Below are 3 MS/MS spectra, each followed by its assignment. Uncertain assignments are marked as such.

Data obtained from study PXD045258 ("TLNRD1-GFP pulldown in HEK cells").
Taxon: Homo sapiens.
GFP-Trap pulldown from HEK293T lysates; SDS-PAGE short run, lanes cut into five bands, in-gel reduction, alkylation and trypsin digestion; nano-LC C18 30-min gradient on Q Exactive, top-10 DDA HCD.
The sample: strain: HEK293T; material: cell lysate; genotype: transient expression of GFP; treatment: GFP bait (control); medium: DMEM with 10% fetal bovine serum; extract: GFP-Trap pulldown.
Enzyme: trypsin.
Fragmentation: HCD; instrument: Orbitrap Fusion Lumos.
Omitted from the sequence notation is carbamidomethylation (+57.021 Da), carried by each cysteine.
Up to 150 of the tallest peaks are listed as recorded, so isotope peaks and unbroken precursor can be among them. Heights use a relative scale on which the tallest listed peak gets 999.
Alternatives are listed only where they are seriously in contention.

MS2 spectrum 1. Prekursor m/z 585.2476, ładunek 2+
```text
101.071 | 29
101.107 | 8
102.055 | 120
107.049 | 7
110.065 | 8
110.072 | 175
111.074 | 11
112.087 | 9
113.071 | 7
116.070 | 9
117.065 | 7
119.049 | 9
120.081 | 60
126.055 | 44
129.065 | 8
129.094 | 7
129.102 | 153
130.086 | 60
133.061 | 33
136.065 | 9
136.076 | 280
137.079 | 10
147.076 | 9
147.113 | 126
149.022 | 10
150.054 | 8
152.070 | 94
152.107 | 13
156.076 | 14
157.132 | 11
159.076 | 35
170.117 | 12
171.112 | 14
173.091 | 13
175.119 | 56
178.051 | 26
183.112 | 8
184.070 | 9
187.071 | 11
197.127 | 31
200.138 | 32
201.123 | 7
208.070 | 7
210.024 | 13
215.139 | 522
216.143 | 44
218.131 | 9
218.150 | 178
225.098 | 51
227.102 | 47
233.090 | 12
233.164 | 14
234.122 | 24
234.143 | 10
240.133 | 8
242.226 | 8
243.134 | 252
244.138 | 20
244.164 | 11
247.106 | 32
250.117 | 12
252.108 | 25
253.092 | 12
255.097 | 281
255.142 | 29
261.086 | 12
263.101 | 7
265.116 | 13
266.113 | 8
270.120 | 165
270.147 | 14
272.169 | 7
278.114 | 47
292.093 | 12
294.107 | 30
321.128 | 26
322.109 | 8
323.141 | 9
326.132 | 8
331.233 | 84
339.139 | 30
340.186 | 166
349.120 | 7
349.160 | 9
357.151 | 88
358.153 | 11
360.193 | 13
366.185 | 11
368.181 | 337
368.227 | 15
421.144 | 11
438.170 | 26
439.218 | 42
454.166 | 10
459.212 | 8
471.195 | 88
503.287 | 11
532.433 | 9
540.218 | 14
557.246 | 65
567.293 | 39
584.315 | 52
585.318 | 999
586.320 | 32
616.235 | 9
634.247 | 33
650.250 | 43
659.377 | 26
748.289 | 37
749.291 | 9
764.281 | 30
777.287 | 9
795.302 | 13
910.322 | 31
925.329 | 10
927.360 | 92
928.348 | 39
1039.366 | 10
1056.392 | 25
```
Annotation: -
First choice: no reliable match

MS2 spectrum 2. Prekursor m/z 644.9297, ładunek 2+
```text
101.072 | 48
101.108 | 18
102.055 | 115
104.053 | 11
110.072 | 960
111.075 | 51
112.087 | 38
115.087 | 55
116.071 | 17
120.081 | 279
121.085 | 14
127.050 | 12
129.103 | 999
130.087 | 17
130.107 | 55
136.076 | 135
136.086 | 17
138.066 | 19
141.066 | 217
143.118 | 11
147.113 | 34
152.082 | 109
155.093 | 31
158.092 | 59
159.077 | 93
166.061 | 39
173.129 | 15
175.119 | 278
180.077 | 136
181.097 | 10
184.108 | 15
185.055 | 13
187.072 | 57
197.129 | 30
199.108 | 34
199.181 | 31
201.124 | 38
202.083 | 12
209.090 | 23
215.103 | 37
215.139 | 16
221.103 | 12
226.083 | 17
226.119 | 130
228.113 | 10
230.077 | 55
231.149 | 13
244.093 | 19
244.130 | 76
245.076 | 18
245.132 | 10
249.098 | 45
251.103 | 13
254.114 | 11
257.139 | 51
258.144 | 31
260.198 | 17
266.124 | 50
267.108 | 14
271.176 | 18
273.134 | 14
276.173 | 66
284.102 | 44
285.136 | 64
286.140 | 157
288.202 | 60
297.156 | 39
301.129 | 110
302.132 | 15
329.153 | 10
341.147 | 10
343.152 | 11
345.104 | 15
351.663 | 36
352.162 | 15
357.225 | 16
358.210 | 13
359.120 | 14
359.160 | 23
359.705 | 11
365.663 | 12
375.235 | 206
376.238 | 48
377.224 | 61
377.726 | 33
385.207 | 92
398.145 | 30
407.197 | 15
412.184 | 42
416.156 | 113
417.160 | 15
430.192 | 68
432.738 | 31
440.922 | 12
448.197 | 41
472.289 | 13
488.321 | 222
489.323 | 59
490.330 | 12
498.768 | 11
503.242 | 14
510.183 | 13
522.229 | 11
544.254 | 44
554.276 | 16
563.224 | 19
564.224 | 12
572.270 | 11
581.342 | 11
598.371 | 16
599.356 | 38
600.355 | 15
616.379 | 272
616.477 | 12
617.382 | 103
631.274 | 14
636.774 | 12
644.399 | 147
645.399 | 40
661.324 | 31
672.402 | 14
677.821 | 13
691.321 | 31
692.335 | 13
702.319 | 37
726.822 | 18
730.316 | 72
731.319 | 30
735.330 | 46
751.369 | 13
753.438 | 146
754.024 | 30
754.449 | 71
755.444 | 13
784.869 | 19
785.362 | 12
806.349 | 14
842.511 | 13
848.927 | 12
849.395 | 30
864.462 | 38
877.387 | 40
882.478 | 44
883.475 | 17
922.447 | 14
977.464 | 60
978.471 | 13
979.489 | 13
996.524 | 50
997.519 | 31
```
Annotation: -
First choice: unidentified

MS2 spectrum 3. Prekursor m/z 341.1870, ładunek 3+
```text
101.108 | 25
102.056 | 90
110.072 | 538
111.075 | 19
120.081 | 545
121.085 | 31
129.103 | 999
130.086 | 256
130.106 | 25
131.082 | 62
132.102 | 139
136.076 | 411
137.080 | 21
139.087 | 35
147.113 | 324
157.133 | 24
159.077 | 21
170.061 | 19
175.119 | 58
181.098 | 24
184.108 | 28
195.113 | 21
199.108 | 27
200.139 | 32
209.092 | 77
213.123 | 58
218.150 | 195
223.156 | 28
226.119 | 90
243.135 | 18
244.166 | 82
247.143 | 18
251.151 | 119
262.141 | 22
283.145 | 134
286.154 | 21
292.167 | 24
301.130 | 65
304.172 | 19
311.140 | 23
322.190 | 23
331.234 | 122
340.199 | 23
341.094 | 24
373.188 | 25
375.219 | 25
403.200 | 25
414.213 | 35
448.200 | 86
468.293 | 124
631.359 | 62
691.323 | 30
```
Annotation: -
First choice: unidentified